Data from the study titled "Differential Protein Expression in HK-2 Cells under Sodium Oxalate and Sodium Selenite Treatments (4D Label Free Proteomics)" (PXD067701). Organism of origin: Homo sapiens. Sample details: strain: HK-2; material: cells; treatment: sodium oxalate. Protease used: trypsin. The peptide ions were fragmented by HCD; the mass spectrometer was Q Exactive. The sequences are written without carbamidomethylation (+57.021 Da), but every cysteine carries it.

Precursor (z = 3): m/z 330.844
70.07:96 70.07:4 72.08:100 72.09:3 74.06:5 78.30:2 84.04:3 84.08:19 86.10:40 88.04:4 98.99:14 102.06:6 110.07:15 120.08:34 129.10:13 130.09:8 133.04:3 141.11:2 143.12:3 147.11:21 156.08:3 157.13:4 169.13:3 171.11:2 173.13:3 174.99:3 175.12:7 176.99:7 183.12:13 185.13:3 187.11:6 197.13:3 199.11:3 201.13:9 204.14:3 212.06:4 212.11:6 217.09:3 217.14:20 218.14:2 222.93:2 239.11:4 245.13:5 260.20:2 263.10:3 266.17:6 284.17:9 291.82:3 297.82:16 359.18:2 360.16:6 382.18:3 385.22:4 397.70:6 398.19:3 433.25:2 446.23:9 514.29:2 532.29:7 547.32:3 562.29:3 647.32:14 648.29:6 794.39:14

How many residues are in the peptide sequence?
Residue count: 8.

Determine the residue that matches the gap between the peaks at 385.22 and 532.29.
Observed difference: 147.07. Matching residue: phenylalanine (F). Residue mass: 147.07.

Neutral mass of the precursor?
Applying (m/z − 1.00728) × 3 yields 989.510 Da.

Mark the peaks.
| m/z | ion |
|---|---|
| 147.11 | y1 |
| 74.06 | y1 2+ |
| 284.17 | y2 |
| 385.22 | y3 |
| 532.29 | y4 |
| 647.32 | y5 |
| 794.39 | y6 |
| 397.70 | y6 2+ |
| 446.23 | y7 2+ |
| 297.82 | y7 3+ |
| 197.13 | b2 |
| 129.10 | y1-H2O |
| 130.09 | y1-NH3 |
| 266.17 | y2-H2O |
| 514.29 | y4-H2O |
| 169.13 | a2 |
| 217.14 | internal PF-CO |
| 239.11 | internal TH |
| 245.13 | internal PF |
| 263.10 | internal FD |
| 360.16 | internal PFD |
| 70.07 | immonium P |
| 72.08 | immonium V |
| 84.08 | immonium K-NH3 |
| 88.04 | immonium D |
| 110.07 | immonium H |
| 120.08 | immonium F |

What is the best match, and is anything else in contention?
1. VPFDFTHK - firm, 99%